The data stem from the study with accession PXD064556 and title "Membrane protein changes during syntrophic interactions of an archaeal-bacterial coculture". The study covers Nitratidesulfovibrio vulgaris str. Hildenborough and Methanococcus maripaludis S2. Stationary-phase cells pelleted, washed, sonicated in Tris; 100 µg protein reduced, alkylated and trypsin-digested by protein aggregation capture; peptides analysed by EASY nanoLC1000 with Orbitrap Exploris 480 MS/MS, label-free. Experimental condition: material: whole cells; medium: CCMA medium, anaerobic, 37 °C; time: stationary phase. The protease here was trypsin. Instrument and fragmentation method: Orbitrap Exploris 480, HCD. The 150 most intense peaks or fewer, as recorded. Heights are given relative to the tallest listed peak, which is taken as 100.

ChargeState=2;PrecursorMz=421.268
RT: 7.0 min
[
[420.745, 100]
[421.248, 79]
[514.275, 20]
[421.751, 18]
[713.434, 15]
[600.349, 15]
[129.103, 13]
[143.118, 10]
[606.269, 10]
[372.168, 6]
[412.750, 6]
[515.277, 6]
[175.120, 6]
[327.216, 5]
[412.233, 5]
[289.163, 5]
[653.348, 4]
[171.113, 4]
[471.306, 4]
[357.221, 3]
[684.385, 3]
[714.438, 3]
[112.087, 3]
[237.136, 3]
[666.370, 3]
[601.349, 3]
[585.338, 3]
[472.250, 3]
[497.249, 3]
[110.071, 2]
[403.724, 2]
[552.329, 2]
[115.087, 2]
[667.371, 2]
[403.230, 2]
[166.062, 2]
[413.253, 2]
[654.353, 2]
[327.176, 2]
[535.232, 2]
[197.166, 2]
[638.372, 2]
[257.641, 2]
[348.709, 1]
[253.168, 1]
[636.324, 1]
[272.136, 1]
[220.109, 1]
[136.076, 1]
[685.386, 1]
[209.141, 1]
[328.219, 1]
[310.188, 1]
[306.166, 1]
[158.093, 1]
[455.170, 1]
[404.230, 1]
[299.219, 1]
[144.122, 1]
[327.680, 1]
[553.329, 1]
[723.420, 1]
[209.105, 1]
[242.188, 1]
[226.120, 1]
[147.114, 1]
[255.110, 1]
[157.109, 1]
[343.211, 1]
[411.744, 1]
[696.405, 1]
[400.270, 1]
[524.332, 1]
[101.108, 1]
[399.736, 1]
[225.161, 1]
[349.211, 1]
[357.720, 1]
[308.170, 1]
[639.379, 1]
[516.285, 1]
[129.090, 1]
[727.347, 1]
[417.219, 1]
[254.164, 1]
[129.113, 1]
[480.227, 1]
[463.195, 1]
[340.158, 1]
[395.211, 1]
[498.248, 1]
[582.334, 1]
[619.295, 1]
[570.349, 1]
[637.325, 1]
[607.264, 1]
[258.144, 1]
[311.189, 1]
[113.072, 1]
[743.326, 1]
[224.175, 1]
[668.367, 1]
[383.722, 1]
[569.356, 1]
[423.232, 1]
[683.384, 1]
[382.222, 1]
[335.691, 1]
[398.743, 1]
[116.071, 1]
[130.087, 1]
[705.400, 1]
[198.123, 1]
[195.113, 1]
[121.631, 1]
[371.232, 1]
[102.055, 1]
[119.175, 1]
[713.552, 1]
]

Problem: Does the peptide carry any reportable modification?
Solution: None.

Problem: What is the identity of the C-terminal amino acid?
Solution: Lysine, i.e. K.

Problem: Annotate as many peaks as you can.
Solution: a1 (101.108) | immonium E (102.055) | immonium R-NH3 (112.087) | y1-H2O (129.103) | immonium R (129.113) | y1-NH3 (130.087) | y1 (147.114) | b2-H2O (224.175) | b2-NH3 (225.161) | b2 (242.188) | y6-NH3^2+ (348.709) | y6-NH3^2+ M+1 (349.211) | y6^2+ (357.221) | y6^2+ M+1 (357.720) | b3 (371.232) | y3 (400.270) | y4 (471.306) | y5-H2O (582.334) | y5 (600.349) | y5 M+1 (601.349) | y6-NH3 (696.405) | y6 (713.434) | y6 M+1 (714.438)

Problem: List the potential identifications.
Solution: KLEAPRK (confidence 99%)
Probable second peptide in the scan: GLRPQNR/2 at m/z 420.75, with b2 (171.113) | y1 (175.120) | y2 (289.163) | b3 (327.216) | y4 (514.275) | b5 (552.329) | b6 (666.370)